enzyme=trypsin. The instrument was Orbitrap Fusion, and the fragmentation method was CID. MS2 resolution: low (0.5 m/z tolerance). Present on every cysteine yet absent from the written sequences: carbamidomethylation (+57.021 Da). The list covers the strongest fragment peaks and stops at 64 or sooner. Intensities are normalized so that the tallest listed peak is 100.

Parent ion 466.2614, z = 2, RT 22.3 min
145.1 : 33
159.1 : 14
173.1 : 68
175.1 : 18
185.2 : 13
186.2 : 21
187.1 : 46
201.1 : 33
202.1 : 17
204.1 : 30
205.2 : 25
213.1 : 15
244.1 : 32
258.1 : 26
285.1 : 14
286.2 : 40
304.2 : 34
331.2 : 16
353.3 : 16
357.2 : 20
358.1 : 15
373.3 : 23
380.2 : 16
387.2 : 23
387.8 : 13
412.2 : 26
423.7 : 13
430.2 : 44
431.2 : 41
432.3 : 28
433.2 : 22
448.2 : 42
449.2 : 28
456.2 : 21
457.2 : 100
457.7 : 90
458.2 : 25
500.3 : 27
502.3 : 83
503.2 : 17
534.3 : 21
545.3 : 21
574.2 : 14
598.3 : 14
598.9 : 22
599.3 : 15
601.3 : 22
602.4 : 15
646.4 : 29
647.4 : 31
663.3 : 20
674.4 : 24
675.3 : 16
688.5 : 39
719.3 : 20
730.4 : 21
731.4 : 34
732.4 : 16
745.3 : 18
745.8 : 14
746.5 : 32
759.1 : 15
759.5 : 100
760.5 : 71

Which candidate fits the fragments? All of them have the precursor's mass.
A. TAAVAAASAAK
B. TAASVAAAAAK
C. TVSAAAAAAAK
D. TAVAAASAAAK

B.

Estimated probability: 0.98
Annotation: a2+ 145.1, b2+ 173.1, b3+ 244.1, b4+ 331.2, y9++ 380.2, b5-H2O+ 412.2, b5+ 430.2, y5+ 431.2, parent-H2O++ 457.2, y6+ 502.3, y6+ M+1 503.2, y7+ 601.3, y8+ 688.5, y9+ 759.5